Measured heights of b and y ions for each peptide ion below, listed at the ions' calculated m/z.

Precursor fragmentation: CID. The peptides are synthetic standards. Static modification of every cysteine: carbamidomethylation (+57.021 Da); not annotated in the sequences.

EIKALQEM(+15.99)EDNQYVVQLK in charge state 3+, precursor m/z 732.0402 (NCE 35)
	243.13 | 35 b2
	244.17 | 23 y4²⁺
	260.20 | 114 y2
	278.18 | 4 b5²⁺
	293.70 | 3 y5²⁺
	342.21 | 24 b6²⁺
	371.23 | 140 b3
	375.23 | 27 y6²⁺
	388.26 | 328 y3
	439.26 | 75 y7²⁺
	442.27 | 30 b4
	480.25 | 37 b8²⁺
	487.32 | 694 y4
	496.28 | 126 y8²⁺
	553.80 | 38 y9²⁺
	555.35 | 101 b5
	586.39 | 634 y5
	602.28 | 138 b10²⁺
	618.32 | 91 y10²⁺
	659.30 | 170 b11²⁺
	683.41 | 237 b6
	691.83 | 142 y11²⁺
	723.33 | 999 b12²⁺
	749.46 | 757 y6
	756.36 | 196 y12²⁺
	804.86 | 137 b13²⁺
	812.45 | 134 b7
	820.39 | 187 y13²⁺
	854.40 | 368 b14²⁺
	876.93 | 39 y14²⁺
	877.51 | 203 y7
	903.93 | 394 b15²⁺
	912.45 | 233 y15²⁺
	959.49 | 115 b8
	967.96 | 334 b16²⁺
	976.49 | 373 y16²⁺
	991.56 | 164 y8
	1024.50 | 316 b17²⁺
	1088.53 | 51 b9
	1106.58 | 136 y9
	1203.56 | 65 b10
	1235.63 | 80 y10
	1317.60 | 55 b11
	1382.66 | 9 y11
	1707.79 | 3 b14
	1752.85 | 3 y14

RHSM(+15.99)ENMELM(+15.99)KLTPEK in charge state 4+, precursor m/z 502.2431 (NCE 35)
	147.11 | 140 y1
	187.11 | 135 y3²⁺
	191.10 | 64 b3²⁺
	239.15 | 35 y6³⁺
	264.62 | 112 b4²⁺
	276.16 | 170 y2
	288.16 | 91 y7³⁺
	294.17 | 345 b2
	294.17 | 345 y5²⁺
	301.46 | 58 b7³⁺
	329.14 | 562 b5²⁺
	344.47 | 141 b8³⁺
	358.22 | 137 y6²⁺
	373.21 | 532 y3
	381.20 | 176 b3
	382.17 | 99 b9³⁺
	386.16 | 677 b6²⁺
	412.55 | 95 y10³⁺
	431.18 | 484 b10³⁺
	431.74 | 250 y7²⁺
	451.68 | 503 b7²⁺
	474.26 | 999 y4
	488.28 | 830 y8²⁺
	511.57 | 61 b12³⁺
	516.21 | 814 b8²⁺
	528.23 | 119 b4
	545.25 | 209 b13³⁺
	552.80 | 276 y9²⁺
	571.60 | 350 y14³⁺
	572.75 | 267 b9²⁺
	577.61 | 105 b14³⁺
	587.34 | 657 y5
	617.29 | 196 y15³⁺
	618.32 | 380 y10²⁺
	620.62 | 240 b15³⁺
	646.27 | 704 b10²⁺
	657.28 | 153 b5
	675.34 | 393 y11²⁺
	710.31 | 199 b11²⁺
	715.43 | 219 y6
	739.87 | 373 y12²⁺
	766.85 | 44 b12²⁺
	771.32 | 109 b6
	813.38 | 124 y13²⁺
	817.38 | 376 b13²⁺
	862.47 | 91 y7
	865.90 | 12 b14²⁺
	902.36 | 31 b7
	925.43 | 2 y15²⁺
	930.43 | 44 b15²⁺
	975.55 | 22 y8
	1031.40 | 41 b8
	1104.60 | 9 y9
	1144.49 | 11 b9
	1291.52 | 3 b10

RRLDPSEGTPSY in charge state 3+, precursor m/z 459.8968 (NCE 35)
	157.11 | 2 b2²⁺
	182.08 | 122 y1
	269.11 | 8 y2
	271.16 | 222 b4²⁺
	313.21 | 1 b2
	319.69 | 1 b5²⁺
	363.21 | 2 b6²⁺
	366.17 | 175 y3
	426.29 | 1 b3
	427.73 | 11 b7²⁺
	456.24 | 1 b8²⁺
	467.21 | 1 y4
	506.76 | 561 b9²⁺
	524.24 | 3 y5
	541.32 | 12 b4
	555.29 | 7 b10²⁺
	598.80 | 999 b11²⁺
	611.29 | 1 y11²⁺
	638.37 | 2 b5
	653.28 | 4 y6
	740.31 | 1 y7
	837.36 | 4 y8
	1012.52 | 1 b9

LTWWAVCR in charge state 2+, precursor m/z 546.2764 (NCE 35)
	175.12 | 24 y1
	215.14 | 90 b2
	335.15 | 136 y2
	346.17 | 7 y5²⁺
	401.22 | 66 b3
	434.22 | 248 y3
	439.21 | 999 y6²⁺
	489.73 | 55 y7²⁺
	505.26 | 581 y4
	587.30 | 124 b4
	658.33 | 101 b5
	691.33 | 502 y5
	757.40 | 60 b6
	877.41 | 474 y6
	917.43 | 38 b7
	978.46 | 42 y7

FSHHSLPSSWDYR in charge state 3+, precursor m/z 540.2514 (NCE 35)
	169.59 | 1 y2²⁺
	175.12 | 8 y1
	227.11 | 2 y3²⁺
	235.11 | 14 b2
	255.12 | 3 b4²⁺
	298.63 | 9 b5²⁺
	320.15 | 29 y4²⁺
	338.18 | 659 y2
	355.17 | 314 b6²⁺
	363.66 | 38 y5²⁺
	372.17 | 10 b3
	403.70 | 110 b7²⁺
	407.18 | 3 y6²⁺
	447.22 | 164 b8²⁺
	453.21 | 97 y3
	455.71 | 999 y7²⁺
	490.73 | 84 b9²⁺
	509.23 | 38 b4
	512.25 | 35 y8²⁺
	583.77 | 61 b10²⁺
	596.26 | 36 b5
	624.29 | 40 y10²⁺
	639.29 | 124 y4
	641.29 | 701 b11²⁺
	709.34 | 687 b6
	722.82 | 11 b12²⁺
	726.32 | 149 y5
	736.34 | 27 y12²⁺
	806.39 | 4 b7
	813.35 | 103 y6
	893.43 | 33 b8
	910.41 | 203 y7
	980.46 | 16 b9
	1023.49 | 1 y8
	1110.52 | 1 y9
	1247.58 | 1 y10

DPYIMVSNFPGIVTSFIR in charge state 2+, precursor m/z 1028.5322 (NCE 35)
	288.20 | 12 y2
	376.15 | 61 b3
	435.27 | 39 y3
	489.23 | 55 b4
	495.29 | 17 y9²⁺
	522.30 | 33 y4
	620.27 | 114 b5
	623.35 | 202 y5
	669.36 | 24 y12²⁺
	719.34 | 265 b6
	722.42 | 249 y6
	784.42 | 49 y14²⁺
	806.38 | 90 b7
	835.50 | 14 y7
	892.53 | 294 y8
	920.42 | 152 b8
	922.49 | 75 y16²⁺
	989.58 | 999 y9
	1067.49 | 542 b9
	1136.65 | 199 y10
	1164.54 | 48 b10
	1221.56 | 36 b11
	1250.69 | 183 y11
	1334.64 | 125 b12
	1337.72 | 474 y12
	1433.71 | 157 b13
	1436.79 | 148 y13
	1534.76 | 76 b14
	1567.83 | 223 y14
	1621.79 | 17 b15
	1680.91 | 10 y15
	1768.86 | 18 b16
	1843.98 | 4 y16
	1881.95 | 62 b17

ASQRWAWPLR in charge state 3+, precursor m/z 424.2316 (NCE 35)
	159.08 | 108 b2
	175.12 | 22 y1
	193.13 | 103 y3²⁺
	222.12 | 7 b4²⁺
	286.17 | 105 y4²⁺
	287.14 | 7 b3
	288.20 | 53 y2
	315.16 | 43 b5²⁺
	321.69 | 23 y5²⁺
	350.68 | 376 b6²⁺
	385.26 | 999 y3
	414.73 | 203 y6²⁺
	443.24 | 31 b4
	443.72 | 895 b7²⁺
	492.78 | 100 y7²⁺
	548.79 | 42 b9²⁺
	556.81 | 420 y8²⁺
	571.34 | 434 y4
	600.33 | 115 y9²⁺
	629.32 | 53 b5
	642.37 | 37 y5
	700.35 | 168 b6
	828.45 | 9 y6
	886.43 | 45 b7

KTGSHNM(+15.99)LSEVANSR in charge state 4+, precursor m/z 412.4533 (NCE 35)
	144.09 | 1 b3²⁺
	171.09 | 10 b5³⁺
	175.12 | 11 y1
	188.60 | 21 y3²⁺
	209.11 | 5 b6³⁺
	224.12 | 96 y4²⁺
	230.15 | 1 b2
	256.13 | 7 b5²⁺
	258.12 | 3 b7³⁺
	262.15 | 41 y2
	273.65 | 100 y5²⁺
	287.17 | 1 b3
	313.16 | 10 b6²⁺
	324.82 | 26 b9³⁺
	338.17 | 8 y6²⁺
	367.84 | 48 b10³⁺
	374.20 | 14 b4
	376.19 | 403 y3
	381.69 | 12 y7²⁺
	386.67 | 14 b7²⁺
	400.86 | 219 b11³⁺
	424.54 | 222 b12³⁺
	425.20 | 66 y11³⁺
	443.22 | 62 b8²⁺
	447.23 | 372 y4
	454.21 | 4 y12³⁺
	462.55 | 23 b13³⁺
	473.22 | 7 y13³⁺
	486.73 | 37 b9²⁺
	491.56 | 8 b14³⁺
	506.90 | 24 y14³⁺
	511.26 | 27 b5
	511.75 | 14 y9²⁺
	546.30 | 61 y5
	551.25 | 999 b10²⁺
	568.77 | 42 y10²⁺
	600.79 | 727 b11²⁺
	625.31 | 9 b6
	636.31 | 49 b12²⁺
	637.30 | 34 y11²⁺
	675.34 | 9 y6
	693.33 | 3 b13²⁺
	709.33 | 2 y13²⁺
	762.37 | 1 y7
	875.46 | 1 y8
	885.42 | 1 b8

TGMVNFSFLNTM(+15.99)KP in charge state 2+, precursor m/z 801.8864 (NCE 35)
	244.17 | 62 y2
	290.12 | 146 b3
	389.19 | 126 b4
	391.20 | 124 y3
	477.24 | 131 y8²⁺
	492.25 | 365 y4
	503.23 | 103 b5
	606.29 | 610 y5
	607.80 | 149 y10²⁺
	650.30 | 370 b6
	657.33 | 274 y11²⁺
	719.38 | 912 y6
	722.85 | 287 y12²⁺
	737.33 | 470 b7
	744.35 | 453 b13²⁺
	751.36 | 553 y13²⁺
	866.44 | 768 y7
	884.40 | 174 b8
	953.48 | 999 y8
	997.48 | 565 b9
	1100.54 | 506 y9
	1111.52 | 246 b10
	1212.57 | 147 b11
	1214.59 | 784 y10
	1313.66 | 115 y11
	1359.61 | 397 b12
	1444.70 | 36 y12
	1487.70 | 79 b13

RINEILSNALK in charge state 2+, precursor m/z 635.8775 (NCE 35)
	260.20 | 193 y2
	270.19 | 24 b2
	313.68 | 34 b5²⁺
	323.20 | 3 y6²⁺
	331.23 | 106 y3
	370.23 | 155 b6²⁺
	384.24 | 36 b3
	413.74 | 48 b7²⁺
	444.26 | 3 y8²⁺
	445.28 | 51 y4
	470.76 | 58 b8²⁺
	501.28 | 7 y9²⁺
	506.28 | 999 b9²⁺
	513.28 | 329 b4
	532.31 | 259 y5
	557.83 | 9 y10²⁺
	562.82 | 22 b10²⁺
	626.36 | 670 b5
	645.39 | 76 y6
	739.45 | 518 b6
	758.48 | 190 y7
	826.48 | 206 b7
	887.52 | 25 y8
	940.52 | 291 b8
	1001.56 | 28 y9
	1011.56 | 986 b9
	1114.65 | 48 y10
	1124.64 | 916 b10